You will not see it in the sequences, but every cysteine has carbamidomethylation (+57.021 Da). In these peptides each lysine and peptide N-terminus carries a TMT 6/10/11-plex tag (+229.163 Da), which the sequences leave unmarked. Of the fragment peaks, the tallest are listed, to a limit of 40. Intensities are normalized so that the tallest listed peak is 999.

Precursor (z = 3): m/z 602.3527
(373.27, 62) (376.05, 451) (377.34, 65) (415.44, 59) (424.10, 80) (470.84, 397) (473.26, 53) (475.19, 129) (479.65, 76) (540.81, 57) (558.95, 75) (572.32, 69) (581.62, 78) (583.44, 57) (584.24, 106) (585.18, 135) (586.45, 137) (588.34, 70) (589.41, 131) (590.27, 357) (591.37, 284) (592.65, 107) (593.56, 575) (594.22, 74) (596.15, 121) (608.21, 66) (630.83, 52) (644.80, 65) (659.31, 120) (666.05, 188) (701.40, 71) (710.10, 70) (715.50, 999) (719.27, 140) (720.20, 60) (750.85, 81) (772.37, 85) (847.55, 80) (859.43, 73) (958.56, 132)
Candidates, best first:
* TLSQLSVQEDVK (prob. 99%)
Modifications: only the fixed ones; Calculated mass: 1804.0348 Da; Precursor error: +0.8 ppm; Intensity explained: 59%; Bonds covered: 8 of 11
Fragment assignments:
ion	m/z
y1	376.05
y5(2+)	424.10
b7-18(2+)	470.84
y2	475.19
b7(2+)	479.65
y3-18	572.32
y3	590.27
b9(2+)	608.21
b4	659.31
b10(2+)	666.05
y4-18	701.40
b11(2+)	715.50
y4	719.27
y4+i	720.20
b5	772.37
y5	847.55
b6	859.43
b7	958.56

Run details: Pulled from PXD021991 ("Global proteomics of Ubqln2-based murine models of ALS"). The study's record names Homo sapiens and Mus musculus. Conditions of this sample: material: hippocampus; tmt channels: Ubqln2 knockout and wild type littermates mixed; method: TMT10-plex SPS-MS3, Orbitrap Fusion; fraction: 6. Cleavage enzyme: trypsin. Precursors were fragmented using CID. Fragments were measured at unit resolution, so match them within 0.5 m/z.